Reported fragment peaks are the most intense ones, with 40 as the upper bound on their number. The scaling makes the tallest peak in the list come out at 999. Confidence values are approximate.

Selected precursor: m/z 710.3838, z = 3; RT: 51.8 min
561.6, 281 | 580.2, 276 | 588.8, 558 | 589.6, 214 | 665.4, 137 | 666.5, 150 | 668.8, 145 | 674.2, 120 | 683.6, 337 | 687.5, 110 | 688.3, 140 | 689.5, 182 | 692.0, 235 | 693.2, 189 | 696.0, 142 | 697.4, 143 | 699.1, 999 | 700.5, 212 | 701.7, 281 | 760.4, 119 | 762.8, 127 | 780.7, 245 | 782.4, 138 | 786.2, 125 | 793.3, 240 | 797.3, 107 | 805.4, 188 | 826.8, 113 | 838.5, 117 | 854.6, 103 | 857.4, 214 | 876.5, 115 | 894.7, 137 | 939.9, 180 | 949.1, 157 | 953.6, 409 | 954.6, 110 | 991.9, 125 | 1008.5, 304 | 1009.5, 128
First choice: (cam)-SVKVIVVGNPANTNC(cam)LTASK
Estimated confidence: speculative
Alternatives: SVK(cam)VIVVGNPANTNC(cam)LTASK [speculative]
Localization is not certain.
Measured neutral mass: 2128.130 Da
Peak labels (best match): y11++ (588.8) | b6-H2O+ or y13-H2O++ (665.4) | b13++ (668.8) | b6+ (683.6) | b7+ (782.4) | y7+ (793.3) | b9+ (953.6) | b9+ M+1 (954.6) | y9+ (1008.5) | y9+ M+1 (1009.5)

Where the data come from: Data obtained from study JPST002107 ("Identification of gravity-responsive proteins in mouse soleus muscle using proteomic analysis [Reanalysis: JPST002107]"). Sample source (organism): Mus musculus. For digestion, trypsin was used. Spectra from LTQ Orbitrap Elite, fragmentation method CID. Fragment masses are of low resolution, good to about 0.5 m/z.